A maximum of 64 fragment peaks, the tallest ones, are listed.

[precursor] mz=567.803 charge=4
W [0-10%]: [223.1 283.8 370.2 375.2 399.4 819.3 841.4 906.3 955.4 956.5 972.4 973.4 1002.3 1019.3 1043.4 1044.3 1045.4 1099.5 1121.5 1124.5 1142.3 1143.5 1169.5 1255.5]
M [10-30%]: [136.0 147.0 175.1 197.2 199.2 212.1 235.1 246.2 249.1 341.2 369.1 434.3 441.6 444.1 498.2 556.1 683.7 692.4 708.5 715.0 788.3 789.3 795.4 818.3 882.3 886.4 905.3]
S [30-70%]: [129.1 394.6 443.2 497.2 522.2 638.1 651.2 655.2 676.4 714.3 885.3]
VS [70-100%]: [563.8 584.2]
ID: KLDLHRDFTVASPHEFVTR
Probability correct: 99%
Could also be: none
Modified residues: none
Calculated monoisotopic mass: 2267.1811 Da
Explained intensity: 44%
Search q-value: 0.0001
From protein: acetyl-CoA carboxylase (LOC108715603, A0A1L8HZX3)
Residues: 195-213
Labelled peaks: 175.1 = y1, 375.2 = y3, 522.2 = y4, 651.2 = y5, 788.3 = y6, 394.6 = y6(2+), 885.3 = y7, 443.2 = y7(2+), 972.4 = y8, 1043.4 = y9, 1142.3 = y10, 638.1 = y16(3+), 676.4 = y17(3+), 714.3 = y18(3+), 563.8 = b9(2+), 692.4 = b12(2+), 955.4 = y8-17, 1124.5 = y10-18, 886.4 = y7+i

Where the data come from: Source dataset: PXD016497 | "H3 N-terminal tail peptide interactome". The biological source of the sample is Xenopus laevis. Proteolytic enzyme: trypsin. Fragmentation: HCD; instrument: Orbitrap Fusion. Expect fragment mass errors of up to 0.5 m/z.